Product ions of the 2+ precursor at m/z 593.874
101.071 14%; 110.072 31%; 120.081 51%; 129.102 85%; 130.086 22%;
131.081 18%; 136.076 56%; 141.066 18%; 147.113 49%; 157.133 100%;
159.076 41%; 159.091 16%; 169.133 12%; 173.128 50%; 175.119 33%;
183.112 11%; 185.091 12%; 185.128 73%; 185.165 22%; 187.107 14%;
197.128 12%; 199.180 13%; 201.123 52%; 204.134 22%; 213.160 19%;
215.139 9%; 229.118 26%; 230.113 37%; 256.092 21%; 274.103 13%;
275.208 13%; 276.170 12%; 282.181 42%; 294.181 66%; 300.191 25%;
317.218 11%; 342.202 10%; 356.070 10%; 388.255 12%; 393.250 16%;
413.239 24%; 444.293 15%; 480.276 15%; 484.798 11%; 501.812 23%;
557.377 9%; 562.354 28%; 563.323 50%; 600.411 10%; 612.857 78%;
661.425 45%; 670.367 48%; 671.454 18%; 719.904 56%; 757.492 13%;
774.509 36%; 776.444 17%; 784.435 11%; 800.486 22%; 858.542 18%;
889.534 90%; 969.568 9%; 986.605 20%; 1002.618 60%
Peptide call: ALIDIVSSLKK
Certainty: very high, 99%
PTMs: none | Chemical formula: C54H99N13O16 | Monoisotopic mass: 1185.7333 Da | Bond coverage: 7 of 10 | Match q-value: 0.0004 | Precursor neutral mass: 1185.733 Da | Residues whose order the peaks leave open: A1-L2, S7-L9
Fragment ions: 129.102 -> y1-H2O, 130.086 -> y1-NH3, 147.113 -> y1, 157.133 -> a2, 185.128 -> b2, 275.208 -> y2, 282.181 -> int. IVS-H2O, 300.191 -> int. IVS, 342.202 -> int. LID, 413.239 -> b4, 501.812 -> y9++, 562.354 -> y5, 661.425 -> y6, 774.509 -> y7, 889.534 -> y8, 1002.618 -> y9

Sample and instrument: Species: Mus musculus. Experimental condition: genotype: wild type; material: bladder; extract: integral membrane fraction (carbonate-extracted); time: adult. enzyme=trypsin.